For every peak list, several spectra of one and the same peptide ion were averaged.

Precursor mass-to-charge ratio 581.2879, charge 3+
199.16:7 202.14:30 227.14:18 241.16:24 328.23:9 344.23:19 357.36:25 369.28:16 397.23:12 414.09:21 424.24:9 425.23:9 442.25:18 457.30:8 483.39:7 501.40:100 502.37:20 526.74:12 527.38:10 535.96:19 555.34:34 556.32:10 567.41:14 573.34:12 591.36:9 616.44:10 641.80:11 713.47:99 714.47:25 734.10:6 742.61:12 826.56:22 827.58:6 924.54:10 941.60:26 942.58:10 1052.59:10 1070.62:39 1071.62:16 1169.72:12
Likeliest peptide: EESNLVEDLPDPEKK (firm, 99%)
Formula: C74H120N18O30; Calculated monoisotopic mass: 1740.8418 Da; Intensity explained: 72%
Fragment ions:
- 501.40: y4
- 616.44: y5
- 713.47: y6
- 357.36: y6^2
- 826.56: y7
- 414.09: y7^2
- 941.60: y8
- 1070.62: y9
- 535.96: y9^2
- 1169.72: y10
- 641.80: y11^2
- 742.61: y13^2
- 573.34: b5
- 483.39: y4-18
- 924.54: y8-17
- 1052.59: y9-18
- 241.16: b2-18
- 328.23: b3-18
- 442.25: b4-18
- 502.37: y4 iso1
- 714.47: y6 iso1
- 827.58: y7 iso1
- 942.58: y8 iso1
- 1071.62: y9 iso1

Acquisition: organism=Zea mays. Method used for fragmentation: HCD. The fragment scans are low resolution (about ±0.5 m/z).